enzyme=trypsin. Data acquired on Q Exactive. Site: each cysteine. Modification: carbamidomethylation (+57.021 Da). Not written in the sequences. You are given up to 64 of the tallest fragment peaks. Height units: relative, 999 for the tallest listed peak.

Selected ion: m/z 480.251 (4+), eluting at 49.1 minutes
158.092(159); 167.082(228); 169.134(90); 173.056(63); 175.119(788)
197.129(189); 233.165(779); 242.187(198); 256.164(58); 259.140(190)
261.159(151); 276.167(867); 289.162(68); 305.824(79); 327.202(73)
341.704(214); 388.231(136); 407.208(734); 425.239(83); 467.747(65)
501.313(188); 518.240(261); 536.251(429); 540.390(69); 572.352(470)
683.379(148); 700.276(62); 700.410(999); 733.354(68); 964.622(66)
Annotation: 276.167 [y2] | 175.119 [y1] | 407.208 [y3] | 536.251 [y4] | 518.240 [y4-H2O] | 242.187 [b2] | 259.140 [y2-NH3] | 197.129 [internal PV] | 158.092 [y1-NH3] | 169.134 [internal PV-CO] | 425.239 [internal PVVE] | 540.390 [b5] | 964.622 [b9] | 173.056 [internal DG]
Match: IKVAKPVVEMDGDEMTR
Probability: 0.90
Monoisotopic mass: 1916.9700 Da
Intensity explained: 52%
Backbone bonds with an ion: 7 of 16
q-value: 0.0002
Neutral mass: 1916.975 Da
Apparently also in the isolation window: FIQALVNR/2 at m/z 480.79, with 261.159 [b2] | 289.162 [y2] | 388.231 [y3] | 501.313 [y4] | 572.352 [y5] | 700.410 [y6]